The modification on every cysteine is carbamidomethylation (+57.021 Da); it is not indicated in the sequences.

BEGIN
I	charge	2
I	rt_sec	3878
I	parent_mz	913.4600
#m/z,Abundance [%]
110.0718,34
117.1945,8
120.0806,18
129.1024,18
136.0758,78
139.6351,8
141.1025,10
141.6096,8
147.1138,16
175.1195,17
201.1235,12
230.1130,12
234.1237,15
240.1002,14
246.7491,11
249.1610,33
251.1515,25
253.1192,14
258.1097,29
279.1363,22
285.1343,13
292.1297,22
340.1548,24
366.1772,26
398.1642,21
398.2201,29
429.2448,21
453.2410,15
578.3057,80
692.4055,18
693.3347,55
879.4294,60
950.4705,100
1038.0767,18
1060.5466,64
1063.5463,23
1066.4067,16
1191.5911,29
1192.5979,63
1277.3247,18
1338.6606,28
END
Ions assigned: 175.12: y1 +R; 578.31: y5; 693.33: y6 +D; 879.43: y8 +SV; 950.47: y9 +A; 1063.55: y10 +I; 1192.60: y11 +E; 249.16: a2; 230.11: int QE-CO; 240.10: int QE-H2O; 258.11: int QE; 292.13: int YQ; 120.08: immonium F; 136.08: immonium Y
Candidate sequences:
#1 LYQEVEIASVDAFQGR at M+1, probability 90%
Mods: none | Chemical formula: C81H125N21O27 | Theoretical neutral mass: 1823.9054 Da | Backbone bonds with an ion: 7 of 15 | Order taken from the database: L1-V5, S9-V10, A12-G15

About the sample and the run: The sample is from Homo sapiens. Digestion enzyme: trypsin. Peptides were fragmented with HCD.